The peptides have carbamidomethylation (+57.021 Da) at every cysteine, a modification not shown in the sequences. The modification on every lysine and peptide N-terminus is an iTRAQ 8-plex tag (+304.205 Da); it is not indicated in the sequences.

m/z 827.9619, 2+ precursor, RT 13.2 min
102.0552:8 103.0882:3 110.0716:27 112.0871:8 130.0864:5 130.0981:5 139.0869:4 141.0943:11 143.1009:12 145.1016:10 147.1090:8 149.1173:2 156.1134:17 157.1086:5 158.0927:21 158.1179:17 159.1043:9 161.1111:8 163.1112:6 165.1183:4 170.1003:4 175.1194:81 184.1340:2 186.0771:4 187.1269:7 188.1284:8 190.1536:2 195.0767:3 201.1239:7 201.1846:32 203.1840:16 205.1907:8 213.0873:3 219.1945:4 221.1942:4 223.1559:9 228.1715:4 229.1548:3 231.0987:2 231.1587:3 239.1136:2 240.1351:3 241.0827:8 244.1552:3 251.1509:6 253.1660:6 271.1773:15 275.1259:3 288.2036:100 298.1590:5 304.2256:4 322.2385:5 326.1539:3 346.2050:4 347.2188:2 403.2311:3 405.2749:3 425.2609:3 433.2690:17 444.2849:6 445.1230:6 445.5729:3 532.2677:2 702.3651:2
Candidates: {"QKEEEDLR": "high"}
Modified residues: only the fixed ones
Molecular formula: C56[13C]14H119N19[15N]2O24
Monoisotopic mass: 1653.9147 Da
Mass error: -3.3 ppm
Matched intensity: 43%
Bond coverage: 4 of 7
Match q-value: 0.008
Measured neutral mass: 1653.909 Da
What each peak is: immonium E 102.0552, immonium R-NH3 112.0871, y1-H2O 157.1086, y1-NH3 158.0927, y1 175.1194, y2-NH3 271.1773, y2 288.2036, y3 403.2311, a1 405.2749, b1 433.2690

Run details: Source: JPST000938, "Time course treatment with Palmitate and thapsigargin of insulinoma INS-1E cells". The sample was obtained from Rattus rattus. Recorded for this sample: material: INS-1E insulinoma cells; strain: INS-1E. Protein cleavage by trypsin. Instrument: LTQ Orbitrap Velos, HCD.